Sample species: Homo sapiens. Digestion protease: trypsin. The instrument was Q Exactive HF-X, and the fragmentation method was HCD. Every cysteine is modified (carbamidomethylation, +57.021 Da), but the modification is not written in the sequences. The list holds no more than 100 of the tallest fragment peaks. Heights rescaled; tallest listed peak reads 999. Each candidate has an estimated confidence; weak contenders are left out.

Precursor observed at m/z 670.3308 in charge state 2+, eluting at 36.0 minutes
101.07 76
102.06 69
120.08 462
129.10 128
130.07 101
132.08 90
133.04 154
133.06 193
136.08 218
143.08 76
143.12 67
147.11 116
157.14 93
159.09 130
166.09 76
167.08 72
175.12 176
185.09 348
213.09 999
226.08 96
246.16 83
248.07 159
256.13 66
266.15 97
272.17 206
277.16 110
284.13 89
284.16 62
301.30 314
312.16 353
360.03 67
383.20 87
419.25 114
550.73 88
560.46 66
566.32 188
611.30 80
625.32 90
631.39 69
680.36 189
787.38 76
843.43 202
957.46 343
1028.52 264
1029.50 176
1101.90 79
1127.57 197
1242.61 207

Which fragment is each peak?
- y1, 175.12
- y2, 272.17
- y3, 419.25
- y4, 566.32
- y5, 680.36
- y6, 843.43
- y7, 957.46
- y8, 1028.52
- y9, 1127.57
- y10, 1242.61
- b2, 213.09
- b3, 312.16
- b4, 383.20
- a2, 185.09
- a3, 284.16
- imm. F, 120.08
- imm. Y, 136.08

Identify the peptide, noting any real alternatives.
PDVANYNFFPR
Confidence in the match: very high